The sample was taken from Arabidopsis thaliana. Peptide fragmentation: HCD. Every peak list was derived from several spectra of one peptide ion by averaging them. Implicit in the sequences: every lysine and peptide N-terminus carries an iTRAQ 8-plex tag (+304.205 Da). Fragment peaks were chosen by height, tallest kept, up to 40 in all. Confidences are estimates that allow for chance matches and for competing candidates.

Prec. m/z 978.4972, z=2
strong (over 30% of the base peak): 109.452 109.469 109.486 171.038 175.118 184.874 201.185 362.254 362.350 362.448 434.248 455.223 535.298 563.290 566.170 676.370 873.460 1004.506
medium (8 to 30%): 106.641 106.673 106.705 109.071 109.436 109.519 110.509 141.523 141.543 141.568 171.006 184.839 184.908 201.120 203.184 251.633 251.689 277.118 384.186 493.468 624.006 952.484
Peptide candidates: {"EQ[Deamidated]IFEMPTGGAAIMR": "90%"}
Elemental formula: C78[13C]7H138N21[15N]O26S2
Monoisotopic mass: 1954.9799 Da
Bonds covered: 6 of 14
Order taken from the database: F4-E5, P7-M14
Matched peaks: y1+ +R at 175.12, y9+ at 873.46, y10+ +M at 1004.51, b1+ +E at 434.25, b2+ +Q[Deamidated] at 563.29, b3+ +I at 676.37, b5+ +FE at 952.48, a2+ at 535.30, int PTGGA at 384.19, int PTGGAA at 455.22